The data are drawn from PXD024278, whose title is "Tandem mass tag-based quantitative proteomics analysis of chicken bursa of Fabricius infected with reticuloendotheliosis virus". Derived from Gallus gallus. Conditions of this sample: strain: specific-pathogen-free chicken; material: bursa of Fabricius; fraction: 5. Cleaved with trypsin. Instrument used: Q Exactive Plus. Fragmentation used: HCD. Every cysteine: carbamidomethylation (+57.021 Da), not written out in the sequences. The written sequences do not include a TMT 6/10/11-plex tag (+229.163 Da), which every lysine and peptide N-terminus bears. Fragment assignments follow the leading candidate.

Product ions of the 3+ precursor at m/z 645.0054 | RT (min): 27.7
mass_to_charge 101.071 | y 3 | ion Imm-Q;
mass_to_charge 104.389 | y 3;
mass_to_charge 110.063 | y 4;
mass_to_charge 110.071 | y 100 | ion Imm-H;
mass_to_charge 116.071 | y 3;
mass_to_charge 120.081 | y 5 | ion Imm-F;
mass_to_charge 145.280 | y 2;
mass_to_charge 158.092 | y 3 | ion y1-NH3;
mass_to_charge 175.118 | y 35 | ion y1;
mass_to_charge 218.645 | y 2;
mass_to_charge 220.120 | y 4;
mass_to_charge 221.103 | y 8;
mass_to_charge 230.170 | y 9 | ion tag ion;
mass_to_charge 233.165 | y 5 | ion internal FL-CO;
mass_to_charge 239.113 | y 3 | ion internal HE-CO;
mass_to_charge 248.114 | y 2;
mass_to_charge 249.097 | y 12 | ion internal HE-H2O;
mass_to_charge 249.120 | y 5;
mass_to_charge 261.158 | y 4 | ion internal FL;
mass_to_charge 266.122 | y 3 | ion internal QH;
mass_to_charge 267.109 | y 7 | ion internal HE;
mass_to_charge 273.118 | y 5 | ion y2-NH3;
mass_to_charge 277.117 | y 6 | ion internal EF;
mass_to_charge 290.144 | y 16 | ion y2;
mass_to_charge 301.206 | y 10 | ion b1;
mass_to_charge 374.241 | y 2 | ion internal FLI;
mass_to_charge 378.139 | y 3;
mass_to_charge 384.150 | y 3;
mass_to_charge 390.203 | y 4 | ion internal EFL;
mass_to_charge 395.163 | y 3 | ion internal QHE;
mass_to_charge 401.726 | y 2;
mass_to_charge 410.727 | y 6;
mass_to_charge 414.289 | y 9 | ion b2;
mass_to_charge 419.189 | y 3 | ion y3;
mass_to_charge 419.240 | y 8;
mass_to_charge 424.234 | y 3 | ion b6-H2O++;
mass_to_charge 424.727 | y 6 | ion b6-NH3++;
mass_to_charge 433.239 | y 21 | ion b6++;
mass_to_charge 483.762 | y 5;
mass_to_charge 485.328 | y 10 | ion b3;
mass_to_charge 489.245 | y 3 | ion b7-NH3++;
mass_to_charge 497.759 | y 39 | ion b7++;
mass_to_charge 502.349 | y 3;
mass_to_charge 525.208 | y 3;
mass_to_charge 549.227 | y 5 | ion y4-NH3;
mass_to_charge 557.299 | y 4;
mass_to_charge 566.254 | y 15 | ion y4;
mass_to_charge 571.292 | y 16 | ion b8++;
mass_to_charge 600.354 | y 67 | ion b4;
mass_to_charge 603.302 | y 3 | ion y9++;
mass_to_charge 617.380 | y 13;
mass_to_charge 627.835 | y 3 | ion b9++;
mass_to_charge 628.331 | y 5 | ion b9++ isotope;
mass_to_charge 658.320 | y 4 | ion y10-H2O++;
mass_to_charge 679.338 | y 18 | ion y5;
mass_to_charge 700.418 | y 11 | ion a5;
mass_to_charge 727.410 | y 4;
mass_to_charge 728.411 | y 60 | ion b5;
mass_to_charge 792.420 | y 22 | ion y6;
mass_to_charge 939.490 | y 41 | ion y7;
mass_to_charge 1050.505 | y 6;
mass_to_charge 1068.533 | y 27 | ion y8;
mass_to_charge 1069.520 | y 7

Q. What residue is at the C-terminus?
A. Arginine [R].

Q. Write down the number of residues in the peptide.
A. 14 residues in total.

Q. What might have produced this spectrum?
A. ALADQHEFLIFEDR
Assignment confidence: secure

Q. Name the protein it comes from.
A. Uridine 5'-monophosphate synthase (RCJMB04_1g10, Q5ZMR2), residues 297 to 310; the same sequence is also encoded elsewhere (other genes: 1).

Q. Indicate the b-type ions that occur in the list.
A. b1, b2, b3, b4, b5, b6, b7, b8 and b9.